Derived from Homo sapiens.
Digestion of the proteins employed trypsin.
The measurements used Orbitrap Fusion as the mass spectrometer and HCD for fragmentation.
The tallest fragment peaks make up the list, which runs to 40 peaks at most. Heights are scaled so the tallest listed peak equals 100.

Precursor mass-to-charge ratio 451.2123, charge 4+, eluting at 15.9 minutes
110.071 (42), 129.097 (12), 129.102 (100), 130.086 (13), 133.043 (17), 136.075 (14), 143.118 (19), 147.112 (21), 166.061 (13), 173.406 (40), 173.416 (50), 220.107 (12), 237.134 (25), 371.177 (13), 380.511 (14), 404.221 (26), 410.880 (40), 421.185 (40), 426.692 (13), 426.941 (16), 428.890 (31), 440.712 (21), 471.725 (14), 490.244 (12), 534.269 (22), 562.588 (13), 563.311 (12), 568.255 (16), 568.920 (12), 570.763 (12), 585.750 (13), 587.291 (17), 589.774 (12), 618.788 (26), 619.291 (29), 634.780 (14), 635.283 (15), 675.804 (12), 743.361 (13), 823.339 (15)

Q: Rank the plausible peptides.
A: {"VHSQGPHHVC(+57.02)ELC(+57.02)NK": "99%"}

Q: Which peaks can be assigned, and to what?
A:
y(1)	147.112
y(3)	421.185
y(4)	534.269
y(6)	823.339
y(11)^2	675.804
y(14)^3	568.255
b(2)	237.134
b(7)	743.361
b(8)^2	440.712
b(9)^2	490.244
b(10)^3	380.511
b(11)^2	634.780
y(1)-H2O	129.102
y(1)-NH3	130.086
Imm-H	110.071
Imm-C(cam)	133.043
b(11)^2 isotope	635.283

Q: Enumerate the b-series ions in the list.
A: b2, b7, b8, b9, b10 and b11.

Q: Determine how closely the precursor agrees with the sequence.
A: theoretical_mz=451.2110; error=+2.9 ppm.